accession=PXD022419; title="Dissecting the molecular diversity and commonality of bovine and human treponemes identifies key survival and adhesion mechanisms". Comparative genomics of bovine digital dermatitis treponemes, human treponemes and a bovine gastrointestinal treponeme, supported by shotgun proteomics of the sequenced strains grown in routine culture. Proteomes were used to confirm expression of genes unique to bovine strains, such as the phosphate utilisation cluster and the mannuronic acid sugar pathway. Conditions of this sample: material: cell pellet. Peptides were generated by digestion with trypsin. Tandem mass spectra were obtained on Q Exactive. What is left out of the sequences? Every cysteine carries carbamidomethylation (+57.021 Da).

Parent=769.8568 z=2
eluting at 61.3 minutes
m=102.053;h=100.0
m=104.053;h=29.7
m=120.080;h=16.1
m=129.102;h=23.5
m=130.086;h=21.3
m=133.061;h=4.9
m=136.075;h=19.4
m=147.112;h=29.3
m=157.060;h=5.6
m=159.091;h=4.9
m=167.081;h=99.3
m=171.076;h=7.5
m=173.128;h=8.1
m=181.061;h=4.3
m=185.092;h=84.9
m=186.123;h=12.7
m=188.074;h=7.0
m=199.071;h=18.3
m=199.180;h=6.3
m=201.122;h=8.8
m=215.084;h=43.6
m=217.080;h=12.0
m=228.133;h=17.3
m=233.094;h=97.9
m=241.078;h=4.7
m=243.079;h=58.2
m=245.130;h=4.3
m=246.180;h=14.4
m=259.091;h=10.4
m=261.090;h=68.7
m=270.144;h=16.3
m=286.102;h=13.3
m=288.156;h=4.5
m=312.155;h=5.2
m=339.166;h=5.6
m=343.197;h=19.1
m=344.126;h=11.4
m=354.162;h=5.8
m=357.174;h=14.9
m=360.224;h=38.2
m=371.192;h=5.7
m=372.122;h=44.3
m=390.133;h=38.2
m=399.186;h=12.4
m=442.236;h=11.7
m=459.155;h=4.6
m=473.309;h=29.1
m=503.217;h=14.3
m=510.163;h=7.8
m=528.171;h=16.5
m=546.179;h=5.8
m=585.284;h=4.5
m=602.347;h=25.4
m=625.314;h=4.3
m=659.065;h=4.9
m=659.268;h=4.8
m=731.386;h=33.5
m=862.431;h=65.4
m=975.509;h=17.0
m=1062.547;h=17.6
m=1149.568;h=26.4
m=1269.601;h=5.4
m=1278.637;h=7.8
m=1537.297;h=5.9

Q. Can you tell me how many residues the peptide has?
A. Number of residues: 13.

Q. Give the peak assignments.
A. 147.112 is y1 +K; 246.180 is y2 +V; 360.224 is y3 +N; 473.309 is y4 +L; 602.347 is y5 +E; 731.386 is y6 +E; 862.431 is y7 +M; 975.509 is y8 +I; 1062.547 is y9 +S; 1149.568 is y10 +S; 1278.637 is y11 +E; 261.090 is b2 +EM; 390.133 is b3 +E; 129.102 is y1-18; 130.086 is y1-17; 343.197 is y3-17; 243.079 is b2-18; 372.122 is b3-18; 459.155 is b4-18; 546.179 is b5-18; 659.268 is b6-18; 102.053 is a1; 233.094 is a2; 173.128 is internal SI-28; 199.071 is internal ES-18; 201.122 is internal SI; 217.080 is internal ES; 228.133 is internal LN; 245.130 is internal IM; 259.091 is internal EE; 270.144 is internal SSI-18; 288.156 is internal SSI; 339.166 is internal ELN-18; 357.174 is internal ELN; 503.217 is internal IMEE; 104.053 is M immonium

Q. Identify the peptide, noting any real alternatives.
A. EMESSIMEELNVK (very high, 99%)